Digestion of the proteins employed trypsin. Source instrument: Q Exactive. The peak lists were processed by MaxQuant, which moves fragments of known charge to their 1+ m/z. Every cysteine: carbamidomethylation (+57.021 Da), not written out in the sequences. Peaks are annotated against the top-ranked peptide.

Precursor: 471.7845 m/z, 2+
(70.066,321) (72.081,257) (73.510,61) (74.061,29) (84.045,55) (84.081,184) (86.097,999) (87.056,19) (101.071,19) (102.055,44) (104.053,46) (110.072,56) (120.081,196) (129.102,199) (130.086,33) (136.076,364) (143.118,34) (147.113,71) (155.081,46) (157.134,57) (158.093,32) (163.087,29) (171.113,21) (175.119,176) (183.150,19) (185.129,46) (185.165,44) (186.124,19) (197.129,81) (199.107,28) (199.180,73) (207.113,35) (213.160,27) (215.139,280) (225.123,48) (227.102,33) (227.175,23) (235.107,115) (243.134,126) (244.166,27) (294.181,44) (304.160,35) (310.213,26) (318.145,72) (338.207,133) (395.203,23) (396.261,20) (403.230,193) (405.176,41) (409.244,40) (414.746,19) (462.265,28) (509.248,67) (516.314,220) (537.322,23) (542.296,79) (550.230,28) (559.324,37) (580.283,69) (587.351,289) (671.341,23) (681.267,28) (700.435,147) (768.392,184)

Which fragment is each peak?
mz,ion
175.119,y(1)
304.160,y(2)
403.230,y(3)
516.314,y(4)
587.351,y(5)
294.181,y(5)^2
700.435,y(6)
243.134,b(2)
158.093,y(1)-17
225.123,b(2)-18
338.207,b(3)-18
409.244,b(4)-18
102.055,a(1)
215.139,a(2)
157.134,internal LA-28
185.129,internal LA
185.165,internal IV-28
199.180,internal LL-28
213.160,internal IV
227.175,internal LL
72.081,immonium V
84.045,immonium E-18
86.097,immonium L/I

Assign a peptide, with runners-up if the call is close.
ELLAIVER
Estimated confidence: 99%

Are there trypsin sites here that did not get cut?
There are none.

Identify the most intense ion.
m/z 86.097 is assigned as immonium L/I, that is, the immonium ion of leucine or isoleucine.

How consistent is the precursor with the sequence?
Calculated m/z: 471.7846; error: -0.1 ppm.